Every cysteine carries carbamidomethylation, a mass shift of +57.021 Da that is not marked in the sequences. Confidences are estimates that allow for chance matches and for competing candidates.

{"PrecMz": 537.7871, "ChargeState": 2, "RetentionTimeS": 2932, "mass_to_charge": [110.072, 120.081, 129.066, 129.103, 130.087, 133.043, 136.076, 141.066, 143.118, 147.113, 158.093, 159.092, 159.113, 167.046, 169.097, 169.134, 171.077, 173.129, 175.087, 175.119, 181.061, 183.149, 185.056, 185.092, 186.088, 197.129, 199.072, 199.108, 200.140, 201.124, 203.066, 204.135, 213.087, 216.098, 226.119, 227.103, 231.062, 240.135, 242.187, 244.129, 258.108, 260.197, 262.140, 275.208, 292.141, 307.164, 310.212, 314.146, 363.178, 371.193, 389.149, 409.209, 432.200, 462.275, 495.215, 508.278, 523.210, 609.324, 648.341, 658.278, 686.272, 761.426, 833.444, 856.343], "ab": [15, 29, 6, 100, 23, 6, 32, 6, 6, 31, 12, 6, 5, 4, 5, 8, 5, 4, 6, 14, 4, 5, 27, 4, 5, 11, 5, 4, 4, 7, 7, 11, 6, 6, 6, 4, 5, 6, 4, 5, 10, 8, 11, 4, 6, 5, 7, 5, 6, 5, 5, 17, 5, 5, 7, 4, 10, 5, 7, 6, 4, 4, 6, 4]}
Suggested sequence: NAQLGEAMIK
Estimated probability: 99%
PTMs: none; Elemental formula: C45H79N13O15S; Calculated mass: 1073.5539 Da; Mass error: +5.3 ppm; Matched intensity: 33%; Backbone bonds with an ion: 6 of 9; Protein match: Pleckstrin homology domain-containing family D member 1 (Plekhd1, B2RPU2); Taxon: Mus musculus; Precursor neutral mass: 1073.560 Da
What each peak is: 129.103 y1-H2O, 147.113 y1, 130.087 y1-NH3, 158.093 a2, 260.197 y2, 648.341 y6, 186.088 b2, 314.146 b3, 462.275 y4, 761.426 y7, 242.187 y2-H2O

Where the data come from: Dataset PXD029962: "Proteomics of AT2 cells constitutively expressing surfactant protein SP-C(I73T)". The sample comes from Mus musculus. Experimental condition: strain: C57BL/6J; material: isolated lung alveolar type 2 cells; genotype: wild type (WT/CreERT). The peptides result from digestion with trypsin. Instrument used: Q Exactive HF. Fragmentation used: HCD.